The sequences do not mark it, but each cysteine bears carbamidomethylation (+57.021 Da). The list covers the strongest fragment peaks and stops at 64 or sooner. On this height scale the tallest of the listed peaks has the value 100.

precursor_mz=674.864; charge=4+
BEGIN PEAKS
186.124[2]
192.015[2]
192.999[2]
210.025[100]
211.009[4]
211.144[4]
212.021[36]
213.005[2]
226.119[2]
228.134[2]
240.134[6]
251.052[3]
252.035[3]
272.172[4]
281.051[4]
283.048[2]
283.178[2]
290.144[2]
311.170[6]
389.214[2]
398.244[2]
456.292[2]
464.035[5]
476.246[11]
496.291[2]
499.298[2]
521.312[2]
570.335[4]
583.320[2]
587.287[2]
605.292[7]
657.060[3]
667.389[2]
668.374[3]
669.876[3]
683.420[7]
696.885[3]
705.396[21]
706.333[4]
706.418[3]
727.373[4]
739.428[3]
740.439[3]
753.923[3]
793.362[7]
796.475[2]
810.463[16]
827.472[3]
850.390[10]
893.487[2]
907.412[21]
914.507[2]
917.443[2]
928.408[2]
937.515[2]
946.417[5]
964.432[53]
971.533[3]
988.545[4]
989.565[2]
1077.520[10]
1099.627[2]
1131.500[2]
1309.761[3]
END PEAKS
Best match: QRLTALGSSGKPAAAPIIGGGSTESVDR
Assignment confidence: 0.98
Modifications: none | Chemical formula: C113H194N36O40 | Bond coverage: 21 of 27 | Source protein: Kinteoplast poly(A) polymerase complex 1 subunit (LtaPh_3228700, A0A640KPE5) | Protein positions: 575-602 | Species: Leishmania tarentolae | Precursor neutral mass: 2695.427 Da | Order not shown by the fragments: Q1-T4, P12-A14, D27-R28
Fragment matches:
BEGIN PEAKS
186.124[2] <int(GK)>
192.015[2] <?>
192.999[2] <?>
210.025[100] <?>
211.009[4] <?>
211.144[4] <int(PI)>
212.021[36] <?>
213.005[2] <?>
226.119[2] <?>
228.134[2] <int(IGG)>
240.134[6] <int(PAA)>
251.052[3] <?>
252.035[3] <?>
272.172[4] <?>
281.051[4] <?>
283.048[2] <?>
283.178[2] <int(GKP)>
290.144[2] <y2+>
311.170[6] <int(PAAA)>
389.214[2] <y3+>
398.244[2] <?>
456.292[2] <?>
464.035[5] <?>
476.246[11] <y4+>
496.291[2] <?>
499.298[2] <b4+>
521.312[2] <?>
570.335[4] <b5+>
583.320[2] <?>
587.287[2] <?>
605.292[7] <y5+>
657.060[3] <?>
667.389[2] <?>
668.374[3] <?>
669.876[3] <b14++>
683.420[7] <b6+>
696.885[3] <b15-NH3++>
705.396[21] <b15++>
706.333[4] <y6+>
706.418[3] <?>
727.373[4] <?>
739.428[3] <?>
740.439[3] <b7+>
753.923[3] <b16++>
793.362[7] <y7+>
796.475[2] <?>
810.463[16] <b17++>
827.472[3] <b8+>
850.390[10] <y8+>
893.487[2] <?>
907.412[21] <y9+>
914.507[2] <b9+>
917.443[2] <?>
928.408[2] <?>
937.515[2] <?>
946.417[5] <y10-H2O+>
964.432[53] <y10+>
971.533[3] <b10+>
988.545[4] <?>
989.565[2] <?>
1077.520[10] <y11+>
1099.627[2] <b11+>
1131.500[2] <?>
1309.761[3] <?>
END PEAKS

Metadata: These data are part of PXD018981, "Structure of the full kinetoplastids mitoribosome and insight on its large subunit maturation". Species listed for the study: Leishmania tarentolae and Trypanosoma cruzi cruzi. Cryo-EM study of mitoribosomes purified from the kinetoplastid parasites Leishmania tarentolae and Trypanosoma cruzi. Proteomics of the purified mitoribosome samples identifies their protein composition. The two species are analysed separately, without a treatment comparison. The enzyme used for digestion was trypsin. Setup: Q Exactive, HCD.